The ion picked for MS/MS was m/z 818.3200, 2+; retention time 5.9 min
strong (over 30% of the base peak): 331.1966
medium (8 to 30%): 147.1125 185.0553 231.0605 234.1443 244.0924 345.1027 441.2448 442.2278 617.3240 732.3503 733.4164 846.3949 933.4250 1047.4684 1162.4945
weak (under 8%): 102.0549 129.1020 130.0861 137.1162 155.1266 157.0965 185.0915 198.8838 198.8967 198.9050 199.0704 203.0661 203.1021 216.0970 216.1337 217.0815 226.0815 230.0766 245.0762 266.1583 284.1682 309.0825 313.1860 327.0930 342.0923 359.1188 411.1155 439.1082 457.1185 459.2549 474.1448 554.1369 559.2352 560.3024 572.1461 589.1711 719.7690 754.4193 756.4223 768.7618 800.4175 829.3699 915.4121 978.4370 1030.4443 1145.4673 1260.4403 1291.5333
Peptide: DDNEDNSNDGTQPSK, 99%
Formula: C61H94N20O33 | Calculated monoisotopic mass: 1634.6292 Da | Error: -2.3 ppm | Explained intensity: 81% | Cleavages seen: 13 of 14 | Measured neutral mass: 1634.625 Da | Residues whose order the peaks leave open: none
Peak annotations: 147.1125 is y1, 234.1443 is y2, 331.1966 is y3, 459.2549 is y4, 560.3024 is y5, 617.3240 is y6, 732.3503 is y7, 846.3949 is y8, 933.4250 is y9, 1047.4684 is y10, 1162.4945 is y11, 1291.5333 is y12, 231.0605 is b2, 345.1027 is b3, 474.1448 is b4, 589.1711 is b5, 129.1020 is y1-H2O, 130.0861 is y1-NH3, 216.1337 is y2-H2O, 313.1860 is y3-H2O, 441.2448 is y4-H2O, 442.2278 is y4-NH3, 829.3699 is y8-NH3, 915.4121 is y9-H2O, 1030.4443 is y10-NH3, 1145.4673 is y11-NH3, 327.0930 is b3-H2O, 457.1185 is b4-NH3, 572.1461 is b5-NH3, 203.0661 is a2, 157.0965 is int(PS-CO), 185.0915 is int(PS), 216.0970 is int(NE-CO), 217.0815 is int(ED-CO), 226.0815 is int(NE-H2O), 230.0766 is int(DN), 244.0924 is int(NE), 245.0762 is int(ED), 359.1188 is int(DNE), 102.0549 is imm(E)

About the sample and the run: The sample under study is from Homo sapiens. Peptides were produced with trypsin as the protease. For these spectra the fragmentation method was HCD.